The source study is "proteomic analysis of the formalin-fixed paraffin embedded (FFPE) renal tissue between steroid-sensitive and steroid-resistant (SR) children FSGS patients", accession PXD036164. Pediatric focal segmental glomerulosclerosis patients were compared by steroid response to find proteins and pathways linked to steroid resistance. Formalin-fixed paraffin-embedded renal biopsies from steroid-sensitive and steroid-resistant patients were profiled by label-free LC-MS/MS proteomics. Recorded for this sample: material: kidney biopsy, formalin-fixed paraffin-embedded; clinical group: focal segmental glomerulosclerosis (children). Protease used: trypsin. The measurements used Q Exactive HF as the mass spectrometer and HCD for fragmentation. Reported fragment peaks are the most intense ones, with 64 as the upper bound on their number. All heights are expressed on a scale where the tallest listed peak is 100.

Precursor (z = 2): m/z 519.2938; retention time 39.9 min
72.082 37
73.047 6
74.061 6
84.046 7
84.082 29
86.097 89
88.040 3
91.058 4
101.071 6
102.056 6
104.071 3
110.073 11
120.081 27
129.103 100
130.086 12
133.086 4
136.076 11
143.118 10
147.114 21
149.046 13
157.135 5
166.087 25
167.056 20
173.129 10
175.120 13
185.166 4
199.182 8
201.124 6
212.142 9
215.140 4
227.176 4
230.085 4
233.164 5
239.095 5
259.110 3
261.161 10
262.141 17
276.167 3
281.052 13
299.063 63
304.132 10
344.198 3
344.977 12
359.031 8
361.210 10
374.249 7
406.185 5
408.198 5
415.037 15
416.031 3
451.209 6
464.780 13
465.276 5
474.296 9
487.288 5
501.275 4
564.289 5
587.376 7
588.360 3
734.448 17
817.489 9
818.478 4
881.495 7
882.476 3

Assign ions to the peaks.
- 147.114: y1 +K
- 262.141: y2 +D
- 361.210: y3 +V
- 474.296: y4 +L
- 587.376: y5 +L
- 734.448: y6 +F
- 881.495: y7 +M[Oxidation]
- 304.132: b2 +[Carbamidomethyl]-VM[Oxidation]
- 451.209: b3 +F
- 564.289: b4 +L
- 130.086: y1-NH3
- 817.489: y7-CH4SO
- 129.103: a1
- 487.288: p-CH4SO 2+
- 199.182: internal LL-CO
- 227.176: internal LL
- 233.164: internal FL-CO
- 261.161: internal FL
- 408.198: internal M[Oxidation]FL
- 72.082: imm. V
- 84.082: imm. K-NH3
- 86.097: imm. L/I
- 88.040: imm. D
- 120.081: imm. F

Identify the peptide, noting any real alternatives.
[Carbamidomethyl]-VM[Oxidation]FLLVDK (high, 90%)

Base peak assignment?
m/z 129.103: a1, the first residue (V), charge 1+, minus CO.